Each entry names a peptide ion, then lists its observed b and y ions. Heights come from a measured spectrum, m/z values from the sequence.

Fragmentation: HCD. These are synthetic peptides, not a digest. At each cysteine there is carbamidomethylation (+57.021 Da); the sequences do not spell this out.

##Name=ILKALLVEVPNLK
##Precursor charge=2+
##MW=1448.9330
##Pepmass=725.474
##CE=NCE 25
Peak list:
147.1128: 0.06 y1
227.1754: 0.12 b2
260.1969: 0.04 y2
355.2704: 0.13 b3
374.2398: 0.02 y3
426.3075: 0.47 b4
471.2926: 0.64 y4
539.3915: 0.38 b5
570.3610: 0.27 y5
595.8790: 0.01 b11 2+
612.3897: 1.00 y11 2+
652.4756: 0.37 b6
668.9318: 0.17 y12 2+
699.4036: 0.43 y6
751.5440: 0.28 b7
798.4720: 0.67 y7
880.5866: 0.14 b8
911.5560: 0.59 y8
979.6550: 0.22 b9
1024.6401: 0.44 y9
1095.6772: 0.49 y10
1190.7507: 0.02 b11
1223.7722: 0.14 y11
1303.8348: 0.03 b12
//

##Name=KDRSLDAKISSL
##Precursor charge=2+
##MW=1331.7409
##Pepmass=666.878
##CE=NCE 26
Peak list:
132.1019: 0.13 y1
219.1339: 0.08 y2
306.1660: 0.15 y3
419.2500: 0.13 y4
457.7563: 0.40 b8 2+
514.2984: 1.00 b9 2+
557.8144: 0.71 b10 2+
601.3304: 0.77 b11 2+
618.3821: 0.33 y6
715.3734: 0.51 b6
786.4105: 0.12 b7
914.5054: 0.34 b8
1027.5895: 0.22 b9
//

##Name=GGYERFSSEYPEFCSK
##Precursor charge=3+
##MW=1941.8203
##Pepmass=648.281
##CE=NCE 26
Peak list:
147.1128: 0.02 y1
384.1733: 0.68 y6 2+
394.1755: 0.06 y3
465.7049: 0.09 y7 2+
507.2198: 0.07 b9 2+
541.2439: 0.13 y4
588.7515: 0.02 b10 2+
670.2865: 0.12 y5
710.3256: 0.02 b6
767.3392: 1.00 y6
797.3577: 0.05 b7
833.3643: 0.02 y13 2+
884.3897: 0.08 b8
914.8960: 0.02 y14 2+
930.4026: 0.13 y7
1013.4323: 0.61 b9
1176.4956: 0.27 b10
//

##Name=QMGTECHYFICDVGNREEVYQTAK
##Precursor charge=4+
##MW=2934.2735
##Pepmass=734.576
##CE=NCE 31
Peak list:
147.1128: 0.47 y1
218.1499: 0.38 y2
260.1064: 0.09 b2
319.1976: 0.43 y3
447.2562: 0.09 y4
556.9264: 0.07 y14 3+
610.3195: 0.26 y5
619.3122: 0.06 y10 2+
647.8229: 0.46 y11 2+
697.3572: 1.00 y12 2+
709.3879: 0.10 y6
743.6846: 0.12 y18 3+
754.8706: 0.53 y13 2+
834.8859: 0.92 y14 2+
840.0424: 0.05 y20 3+
873.7249: 0.05 y21 3+
891.4280: 0.56 y15 2+
892.7321: 0.35 y22 3+
936.4122: 0.06 y23 3+
964.9622: 0.57 y16 2+
984.9111: 0.08 b16 2+
1046.4939: 0.41 y17 2+
1115.0233: 0.07 y18 2+
1294.6385: 0.06 y11
//

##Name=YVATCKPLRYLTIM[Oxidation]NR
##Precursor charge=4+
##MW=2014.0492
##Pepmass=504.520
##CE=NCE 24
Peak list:
175.1190: 0.01 y1
263.1390: 0.11 b2
275.1443: 0.01 y4 2+
325.6682: 0.01 y5 2+
334.1761: 0.01 b3
362.1783: 0.01 b6 2+
431.5763: 0.01 y10 3+
435.2238: 0.01 b4
436.1973: 0.03 y3
474.2746: 0.01 y11 3+
489.5990: 0.01 b12 3+
527.6182: 0.02 y12 3+
549.2814: 0.01 y4
561.3007: 0.05 y13 3+
584.9798: 1.00 y14 3+
598.3344: 0.01 y9 2+
618.0026: 0.22 y15 3+
646.8608: 0.10 y10 2+
650.3290: 0.02 y5
683.3710: 0.01 b11 2+
710.9083: 0.01 y11 2+
733.8948: 0.02 b12 2+
790.4369: 0.01 b13 2+
790.9236: 0.02 y12 2+
841.4474: 0.01 y13 2+
//

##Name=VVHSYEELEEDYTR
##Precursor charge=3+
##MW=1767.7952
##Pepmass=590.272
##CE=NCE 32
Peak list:
175.1190: 0.20 y1
220.1186: 0.02 y3 2+
276.1666: 0.25 y2
277.6321: 0.01 y4 2+
336.2030: 0.19 b3
358.1741: 0.06 b6 2+
422.6954: 0.07 b7 2+
423.2350: 0.14 b4
439.2299: 0.53 y3
463.2167: 0.01 y7 2+
479.2375: 0.02 b8 2+
554.2569: 0.60 y4
586.2984: 0.11 b5
683.2995: 1.00 y5
715.3409: 0.31 b6
812.3421: 0.82 y6
844.3835: 0.89 b7
925.4261: 0.13 y7
957.4677: 0.19 b8
1054.4688: 0.01 y8
1086.5103: 0.07 b9
//

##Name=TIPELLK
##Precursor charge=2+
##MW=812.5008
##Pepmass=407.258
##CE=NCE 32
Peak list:
147.1128: 0.26 y1
215.1390: 0.23 b2
260.1969: 0.14 y2
300.1918: 0.32 y5 2+
373.2809: 0.21 y3
502.3235: 0.06 y4
599.3763: 1.00 y5
//

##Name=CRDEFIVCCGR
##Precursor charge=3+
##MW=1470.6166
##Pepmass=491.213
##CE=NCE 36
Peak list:
159.0732: 0.18 b2 2+
175.1190: 0.45 y1
232.1404: 0.07 y2
392.1711: 0.35 y3
432.1660: 0.07 b3
552.2017: 1.00 y4
561.2086: 0.82 b4
651.2701: 0.88 y5
708.2770: 0.85 b5
764.3542: 0.06 y6
821.3610: 0.37 b6
//